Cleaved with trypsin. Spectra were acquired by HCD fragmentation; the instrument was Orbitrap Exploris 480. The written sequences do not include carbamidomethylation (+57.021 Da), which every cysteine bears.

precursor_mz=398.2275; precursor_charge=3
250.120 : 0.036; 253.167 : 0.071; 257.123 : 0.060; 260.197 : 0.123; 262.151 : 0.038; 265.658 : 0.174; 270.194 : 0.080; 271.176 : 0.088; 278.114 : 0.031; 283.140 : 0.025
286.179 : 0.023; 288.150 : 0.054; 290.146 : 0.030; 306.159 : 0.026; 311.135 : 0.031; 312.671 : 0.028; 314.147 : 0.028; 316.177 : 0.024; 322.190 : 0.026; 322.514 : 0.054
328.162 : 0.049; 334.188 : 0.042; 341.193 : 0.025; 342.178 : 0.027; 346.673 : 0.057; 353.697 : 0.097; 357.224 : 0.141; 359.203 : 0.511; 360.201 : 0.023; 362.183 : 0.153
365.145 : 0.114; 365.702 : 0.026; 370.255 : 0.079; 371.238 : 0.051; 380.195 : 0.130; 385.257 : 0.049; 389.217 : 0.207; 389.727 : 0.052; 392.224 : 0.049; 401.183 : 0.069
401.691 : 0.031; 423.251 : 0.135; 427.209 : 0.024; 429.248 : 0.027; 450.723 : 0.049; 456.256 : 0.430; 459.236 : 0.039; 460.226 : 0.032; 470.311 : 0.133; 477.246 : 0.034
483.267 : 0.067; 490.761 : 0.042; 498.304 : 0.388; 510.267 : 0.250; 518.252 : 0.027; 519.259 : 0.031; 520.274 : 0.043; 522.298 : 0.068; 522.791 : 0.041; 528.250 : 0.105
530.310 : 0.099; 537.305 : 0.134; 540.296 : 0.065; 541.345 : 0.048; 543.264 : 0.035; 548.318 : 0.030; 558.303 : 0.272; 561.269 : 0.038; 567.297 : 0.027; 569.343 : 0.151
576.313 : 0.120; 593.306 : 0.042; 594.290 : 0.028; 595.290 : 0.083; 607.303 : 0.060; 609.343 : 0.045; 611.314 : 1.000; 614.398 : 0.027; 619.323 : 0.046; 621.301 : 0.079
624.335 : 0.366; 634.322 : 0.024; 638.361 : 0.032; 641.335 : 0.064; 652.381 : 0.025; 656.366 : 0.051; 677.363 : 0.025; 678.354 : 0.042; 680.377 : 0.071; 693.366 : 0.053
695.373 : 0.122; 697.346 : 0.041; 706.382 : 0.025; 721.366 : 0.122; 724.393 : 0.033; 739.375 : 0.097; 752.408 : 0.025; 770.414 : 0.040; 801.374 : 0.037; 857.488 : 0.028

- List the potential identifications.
  IREVASNYLK
Confidence in the match: 99%
Runners-up: none in contention

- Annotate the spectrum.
  260.197 is y2; 537.305 is y4; 624.335 is y5; 312.671 is y5 2+; 695.373 is y6; 540.296 is y9 2+; 270.194 is b2; 498.304 is b4; 569.343 is b5; 656.366 is b6; 770.414 is b7; 520.274 is y4-NH3; 607.303 is y5-NH3; 677.363 is y6-H2O; 678.354 is y6-NH3; 389.217 is y7-NH3 2+; 253.167 is b2-NH3; 638.361 is b6-H2O; 752.408 is b7-H2O; 371.238 is a3; 470.311 is a4; 541.345 is a5; 392.224 is parent-H2O 3+; 365.145 is internal SNY; 456.256 is internal REVA

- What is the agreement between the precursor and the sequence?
  Theoretical m/z = 398.2277, thus error = -0.4 ppm.

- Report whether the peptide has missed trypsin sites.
  Total missed: 1 (after R2).

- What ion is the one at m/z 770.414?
  The annotation at m/z 770.414 is b7, which stands for the first 7 residues (IREVASN), charge 1+.

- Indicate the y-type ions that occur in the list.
  y2, y4, y5, y6 and y9.